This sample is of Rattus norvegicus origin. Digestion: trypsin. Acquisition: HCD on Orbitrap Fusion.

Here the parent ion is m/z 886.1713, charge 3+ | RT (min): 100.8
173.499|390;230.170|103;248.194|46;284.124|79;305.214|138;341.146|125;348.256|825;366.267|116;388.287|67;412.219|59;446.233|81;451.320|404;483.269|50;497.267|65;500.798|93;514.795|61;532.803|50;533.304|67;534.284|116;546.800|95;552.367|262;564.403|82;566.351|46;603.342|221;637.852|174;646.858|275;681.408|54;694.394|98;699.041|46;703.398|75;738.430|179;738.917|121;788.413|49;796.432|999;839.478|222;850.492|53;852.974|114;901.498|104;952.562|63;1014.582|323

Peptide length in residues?
Peptide length = 19 residues.

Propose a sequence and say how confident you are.
(+304.21)-RPFGC(+57.02)AVLSIADLLTGETK(+304.21), 0.99

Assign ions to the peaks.
451.320 (y1), 552.367 (y2), 681.408 (y3), 738.430 (y4), 839.478 (y5), 952.562 (y6), 497.267 (b6++), 546.800 (b7++), 603.342 (b8++), 646.858 (b9++), 703.398 (b10++), 738.917 (b11++), 796.432 (b12++), 852.974 (b13++), 637.852 (b9-H2O++), 694.394 (b10-H2O++), 305.214 (cleaved tag)

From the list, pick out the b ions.
b6, b7, b8, b9, b10, b11, b12 and b13.

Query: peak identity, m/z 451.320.
For m/z 451.320, the assignment is y1: the last residue (K), charge 1+.

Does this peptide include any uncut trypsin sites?
None present.

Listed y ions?
y1, y2, y3, y4, y5 and y6.